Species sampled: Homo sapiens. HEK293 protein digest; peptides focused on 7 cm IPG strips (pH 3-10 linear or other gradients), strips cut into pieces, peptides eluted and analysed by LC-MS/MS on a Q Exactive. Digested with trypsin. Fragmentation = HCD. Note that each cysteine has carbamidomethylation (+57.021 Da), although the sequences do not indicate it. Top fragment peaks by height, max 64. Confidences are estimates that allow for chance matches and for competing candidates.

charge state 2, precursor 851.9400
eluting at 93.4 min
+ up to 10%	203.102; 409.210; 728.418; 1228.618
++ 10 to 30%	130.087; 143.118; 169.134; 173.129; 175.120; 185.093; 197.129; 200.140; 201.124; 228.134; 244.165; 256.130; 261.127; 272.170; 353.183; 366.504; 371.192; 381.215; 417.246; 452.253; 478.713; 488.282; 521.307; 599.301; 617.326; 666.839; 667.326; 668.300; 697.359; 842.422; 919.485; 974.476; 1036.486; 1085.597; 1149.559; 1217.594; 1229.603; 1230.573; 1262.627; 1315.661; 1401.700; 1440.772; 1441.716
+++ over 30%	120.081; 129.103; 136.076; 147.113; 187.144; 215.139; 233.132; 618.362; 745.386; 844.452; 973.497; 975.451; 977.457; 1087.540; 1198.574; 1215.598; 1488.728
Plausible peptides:
#1 TLSSVQNEVQEALQ(deam)R [very strong, 99%]
Modifications: deamidation on Q14
Chemical formula: C70H119N21O28
Precursor mass error: +7.1 ppm
Intensity explained: 38%
Bonds covered: 10 of 14
Residues the ladder does not order: T1-L2, S4-Q6, L13-Q14
Marked peaks: [(1087.540, "y9"), (1215.598, "b11"), (187.144, "a2"), (745.386, "y6"), (215.139, "b2"), (844.452, "y7"), (973.497, "y8"), (1488.728, "y13"), (175.120, "y1"), (488.282, "y4"), (371.192, "b4-18"), (599.301, "b6-17"), (1401.700, "y12"), (617.326, "y5"), (197.129, "b2-18"), (417.246, "y3")]